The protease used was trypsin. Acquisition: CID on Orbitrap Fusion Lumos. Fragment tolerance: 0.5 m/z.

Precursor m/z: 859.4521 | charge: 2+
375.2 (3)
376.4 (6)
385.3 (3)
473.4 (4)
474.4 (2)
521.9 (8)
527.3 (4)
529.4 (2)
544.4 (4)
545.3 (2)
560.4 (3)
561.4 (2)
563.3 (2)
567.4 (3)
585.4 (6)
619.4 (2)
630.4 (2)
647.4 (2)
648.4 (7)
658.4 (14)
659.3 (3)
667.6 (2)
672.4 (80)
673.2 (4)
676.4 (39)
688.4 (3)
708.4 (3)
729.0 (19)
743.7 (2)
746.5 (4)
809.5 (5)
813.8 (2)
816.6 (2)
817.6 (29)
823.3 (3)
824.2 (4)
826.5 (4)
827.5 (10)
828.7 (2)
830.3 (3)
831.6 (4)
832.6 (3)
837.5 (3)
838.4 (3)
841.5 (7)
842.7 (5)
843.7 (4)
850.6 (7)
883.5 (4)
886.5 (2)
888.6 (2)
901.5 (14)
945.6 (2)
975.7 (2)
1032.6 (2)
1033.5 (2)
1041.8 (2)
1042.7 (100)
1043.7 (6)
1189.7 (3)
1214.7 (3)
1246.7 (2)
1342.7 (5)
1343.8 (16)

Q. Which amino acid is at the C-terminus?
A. K, that is, lysine.

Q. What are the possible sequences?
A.
1. TC(cam)LPGFPGAPC(cam)AIK(tmt): 99%

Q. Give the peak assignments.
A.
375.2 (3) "b3"
376.4 (6) "y1"
385.3 (3) "unknown"
473.4 (4) "y7++"
474.4 (2) "unknown"
521.9 (8) "y8++"
527.3 (4) "unknown"
529.4 (2) "b5"
544.4 (4) "unknown"
545.3 (2) "unknown"
560.4 (3) "y3"
561.4 (2) "y3 M+1"
563.3 (2) "unknown"
567.4 (3) "unknown"
585.4 (6) "unknown"
619.4 (2) "unknown"
630.4 (2) "unknown"
647.4 (2) "unknown"
648.4 (7) "a6"
658.4 (14) "b6-H2O"
659.3 (3) "unknown"
667.6 (2) "unknown"
672.4 (80) "y11++"
673.2 (4) "unknown"
676.4 (39) "b6"
688.4 (3) "unknown"
708.4 (3) "unknown"
729.0 (19) "y12++"
743.7 (2) "unknown"
746.5 (4) "unknown"
809.5 (5) "unknown"
813.8 (2) "unknown"
816.6 (2) "unknown"
817.6 (29) "y5"
823.3 (3) "unknown"
824.2 (4) "unknown"
826.5 (4) "unknown"
827.5 (10) "unknown"
828.7 (2) "unknown"
830.3 (3) "b8"
831.6 (4) "unknown"
832.6 (3) "unknown"
837.5 (3) "unknown"
838.4 (3) "unknown"
841.5 (7) "unknown"
842.7 (5) "unknown"
843.7 (4) "unknown"
850.6 (7) "p-H2O++"
883.5 (4) "b9-H2O"
886.5 (2) "unknown"
888.6 (2) "y6"
901.5 (14) "b9"
945.6 (2) "y7"
975.7 (2) "unknown"
1032.6 (2) "unknown"
1033.5 (2) "unknown"
1041.8 (2) "unknown"
1042.7 (100) "y8"
1043.7 (6) "y8 M+1"
1189.7 (3) "y9"
1214.7 (3) "unknown"
1246.7 (2) "unknown"
1342.7 (5) "b13"
1343.8 (16) "y11"